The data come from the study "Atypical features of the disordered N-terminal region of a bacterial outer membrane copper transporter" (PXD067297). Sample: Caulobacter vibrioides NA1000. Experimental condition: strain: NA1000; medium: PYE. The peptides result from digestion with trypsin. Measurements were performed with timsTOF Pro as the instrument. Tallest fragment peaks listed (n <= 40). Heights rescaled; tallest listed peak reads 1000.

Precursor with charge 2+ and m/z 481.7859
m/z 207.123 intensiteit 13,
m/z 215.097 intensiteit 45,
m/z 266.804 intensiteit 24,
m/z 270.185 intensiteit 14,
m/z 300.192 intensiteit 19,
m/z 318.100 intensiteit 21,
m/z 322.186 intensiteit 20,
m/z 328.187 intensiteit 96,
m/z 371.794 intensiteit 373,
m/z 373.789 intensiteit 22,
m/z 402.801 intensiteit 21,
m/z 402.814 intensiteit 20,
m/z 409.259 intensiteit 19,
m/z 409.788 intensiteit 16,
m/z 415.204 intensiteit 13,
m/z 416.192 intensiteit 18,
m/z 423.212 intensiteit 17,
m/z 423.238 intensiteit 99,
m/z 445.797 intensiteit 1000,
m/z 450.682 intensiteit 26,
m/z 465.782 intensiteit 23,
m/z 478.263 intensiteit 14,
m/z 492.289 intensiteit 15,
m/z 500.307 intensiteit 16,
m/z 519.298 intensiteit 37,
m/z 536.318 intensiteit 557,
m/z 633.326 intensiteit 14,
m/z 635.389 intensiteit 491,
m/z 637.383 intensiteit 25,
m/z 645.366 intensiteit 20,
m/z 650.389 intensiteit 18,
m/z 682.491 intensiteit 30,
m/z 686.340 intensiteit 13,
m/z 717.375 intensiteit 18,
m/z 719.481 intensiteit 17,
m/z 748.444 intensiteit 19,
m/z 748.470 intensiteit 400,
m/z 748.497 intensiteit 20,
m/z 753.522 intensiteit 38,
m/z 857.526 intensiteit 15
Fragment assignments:
300.192 a3
322.186 y2
328.187 b3
423.238 y3
519.298 y4-NH3
536.318 y4
635.389 y5
748.470 y6
Rank 1: DVLVITFR (99%)
PTMs: none
Monoisotopic mass: 961.5597 Da
Mass error: -2.5 ppm
Protein: Biofilm formation and stress response factor BsmA (CCNA_03153, A0A0H3CAW2)
Protein positions: 224-231
Organism: Caulobacter vibrioides